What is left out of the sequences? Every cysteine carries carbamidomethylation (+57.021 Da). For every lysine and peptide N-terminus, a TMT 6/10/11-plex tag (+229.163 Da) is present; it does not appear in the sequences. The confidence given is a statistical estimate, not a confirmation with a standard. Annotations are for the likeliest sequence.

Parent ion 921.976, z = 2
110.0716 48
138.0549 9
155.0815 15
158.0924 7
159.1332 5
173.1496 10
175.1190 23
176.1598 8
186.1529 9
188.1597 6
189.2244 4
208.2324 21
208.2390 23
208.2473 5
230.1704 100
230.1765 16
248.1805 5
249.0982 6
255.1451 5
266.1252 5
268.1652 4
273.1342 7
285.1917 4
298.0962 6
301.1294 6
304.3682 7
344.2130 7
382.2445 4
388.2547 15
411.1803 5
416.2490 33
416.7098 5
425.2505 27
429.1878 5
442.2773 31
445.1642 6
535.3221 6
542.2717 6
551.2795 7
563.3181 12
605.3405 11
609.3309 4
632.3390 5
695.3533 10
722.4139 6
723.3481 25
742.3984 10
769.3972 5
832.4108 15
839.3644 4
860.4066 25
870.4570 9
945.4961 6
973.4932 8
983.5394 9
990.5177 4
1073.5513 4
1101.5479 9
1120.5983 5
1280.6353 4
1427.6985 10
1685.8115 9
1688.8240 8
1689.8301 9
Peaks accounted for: 230.1704 [cleaved tag]; 110.0716 [immonium H]; 416.2490 [b1]; 442.2773 [y4]; 425.2505 [y4-NH3]; 723.3481 [b3]; 860.4066 [b4]; 175.1190 [y1]; 388.2547 [a1]; 832.4108 [a4]; 155.0815 [int(PG)]; 563.3181 [b2]; 605.3405 [y5]; 1427.6985 [y11]; 742.3984 [y6]; 695.3533 [a3]; 1101.5479 [b6]; 870.4570 [y7]; 983.5394 [y8]; 973.4932 [b5]; 273.1342 [int(HY-CO)]; 158.0924 [y1-NH3]; 551.2795 [b6++]; 542.2717 [b6-H2O++]; 945.4961 [a5]; 298.0962 [int(CH)]; 535.3221 [a2]; 301.1294 [int(HY)]; 445.1642 [int(FCH)]; 1120.5983 [y9]; 266.1252 [int(QH)]; 411.1803 [int(CHI)]; 429.1878 [int(QHY)]; 1280.6353 [y10]; 1073.5513 [a6]; 268.1652 [int(PGI)]
Leading candidate: WFCHIQHYPGIR, probability 99%
Monoisotopic mass: 1841.9351 Da
Intensity explained: 71%
Bonds covered: 9 of 11
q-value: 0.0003
Residues whose order the peaks leave open: P9-I11

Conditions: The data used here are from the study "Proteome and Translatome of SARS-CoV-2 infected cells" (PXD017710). The biological source of the sample is Homo sapiens. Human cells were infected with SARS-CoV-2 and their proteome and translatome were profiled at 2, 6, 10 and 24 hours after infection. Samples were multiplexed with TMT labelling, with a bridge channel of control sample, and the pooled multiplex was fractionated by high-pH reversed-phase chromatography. Experimental condition: run type: fraction series; material: cells; fraction: 8. enzyme=trypsin. Fragmentation by HCD; spectra measured on Q Exactive HF.